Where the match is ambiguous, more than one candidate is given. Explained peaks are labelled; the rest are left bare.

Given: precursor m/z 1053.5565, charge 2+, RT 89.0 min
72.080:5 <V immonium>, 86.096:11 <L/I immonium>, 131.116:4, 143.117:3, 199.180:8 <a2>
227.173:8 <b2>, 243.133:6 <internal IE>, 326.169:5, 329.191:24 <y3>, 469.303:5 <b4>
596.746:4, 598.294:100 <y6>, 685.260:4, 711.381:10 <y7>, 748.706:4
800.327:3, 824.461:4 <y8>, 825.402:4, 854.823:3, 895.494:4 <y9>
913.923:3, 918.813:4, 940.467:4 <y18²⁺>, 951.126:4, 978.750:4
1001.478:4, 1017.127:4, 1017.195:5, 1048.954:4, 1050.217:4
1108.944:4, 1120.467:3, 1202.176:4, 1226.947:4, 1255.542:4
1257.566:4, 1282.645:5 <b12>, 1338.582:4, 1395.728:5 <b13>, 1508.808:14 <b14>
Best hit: LLIEEGDVNDIALIPGDPGR (confidence 90%)
Mods: none
Precursor mass error: -0.9 ppm
Explained intensity: 68%
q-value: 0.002
Stretches of unproven order: I3-E4, E5-I11, P15-D17, P18-R20

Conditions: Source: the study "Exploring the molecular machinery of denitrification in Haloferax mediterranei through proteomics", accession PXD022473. The sample is from Haloferax mediterranei ATCC 33500. Enzymatic digestion was performed using trypsin. The data were collected using CID fragmentation.